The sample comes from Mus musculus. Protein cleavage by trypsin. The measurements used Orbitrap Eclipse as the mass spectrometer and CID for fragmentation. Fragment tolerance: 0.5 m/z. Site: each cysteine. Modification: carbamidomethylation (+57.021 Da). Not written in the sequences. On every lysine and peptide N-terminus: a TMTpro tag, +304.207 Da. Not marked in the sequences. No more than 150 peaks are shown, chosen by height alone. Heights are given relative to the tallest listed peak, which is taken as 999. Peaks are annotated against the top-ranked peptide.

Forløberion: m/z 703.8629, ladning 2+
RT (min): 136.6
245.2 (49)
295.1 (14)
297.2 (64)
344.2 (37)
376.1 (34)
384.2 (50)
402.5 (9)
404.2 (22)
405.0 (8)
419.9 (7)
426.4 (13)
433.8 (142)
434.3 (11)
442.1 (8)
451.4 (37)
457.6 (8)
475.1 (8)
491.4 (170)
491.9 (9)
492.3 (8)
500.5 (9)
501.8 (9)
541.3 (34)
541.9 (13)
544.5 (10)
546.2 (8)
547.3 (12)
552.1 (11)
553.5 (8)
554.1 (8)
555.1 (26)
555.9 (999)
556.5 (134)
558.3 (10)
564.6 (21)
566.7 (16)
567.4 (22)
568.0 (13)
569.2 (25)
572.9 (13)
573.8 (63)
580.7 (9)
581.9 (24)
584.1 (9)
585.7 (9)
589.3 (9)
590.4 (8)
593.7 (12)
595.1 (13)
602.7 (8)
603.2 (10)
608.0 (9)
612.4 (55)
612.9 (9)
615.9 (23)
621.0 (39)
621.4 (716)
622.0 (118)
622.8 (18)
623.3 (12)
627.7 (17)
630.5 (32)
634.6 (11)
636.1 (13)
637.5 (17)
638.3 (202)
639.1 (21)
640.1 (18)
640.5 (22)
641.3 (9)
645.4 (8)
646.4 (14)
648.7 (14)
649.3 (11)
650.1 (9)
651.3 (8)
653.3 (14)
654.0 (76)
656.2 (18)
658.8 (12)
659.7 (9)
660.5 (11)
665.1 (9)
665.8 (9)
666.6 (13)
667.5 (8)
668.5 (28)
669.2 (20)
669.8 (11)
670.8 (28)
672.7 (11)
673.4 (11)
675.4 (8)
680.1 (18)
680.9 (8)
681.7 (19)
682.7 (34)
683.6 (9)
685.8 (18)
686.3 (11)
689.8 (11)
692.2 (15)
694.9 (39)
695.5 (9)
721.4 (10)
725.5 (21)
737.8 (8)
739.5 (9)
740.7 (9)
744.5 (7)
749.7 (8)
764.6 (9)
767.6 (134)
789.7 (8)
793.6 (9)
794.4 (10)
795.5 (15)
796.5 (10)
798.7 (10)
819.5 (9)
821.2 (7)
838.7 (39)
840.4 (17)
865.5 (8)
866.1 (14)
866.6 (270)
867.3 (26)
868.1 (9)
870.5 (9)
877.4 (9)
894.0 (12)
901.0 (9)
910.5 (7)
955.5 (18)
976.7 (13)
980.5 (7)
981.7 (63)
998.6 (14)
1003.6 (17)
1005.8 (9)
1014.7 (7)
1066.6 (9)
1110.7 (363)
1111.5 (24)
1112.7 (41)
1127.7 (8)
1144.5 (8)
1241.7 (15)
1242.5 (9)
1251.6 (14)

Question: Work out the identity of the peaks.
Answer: 297.2 y2 | 404.2 b1 | 541.3 y4 | 567.4 b2 | 640.5 a3 | 668.5 b3 | 767.6 b4 | 838.7 a5 | 866.6 b5 | 981.7 b6 | 1110.7 b7 | 1111.5 b7 M+1

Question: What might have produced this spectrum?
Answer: VYTVVDEMF
Reliability: 0.99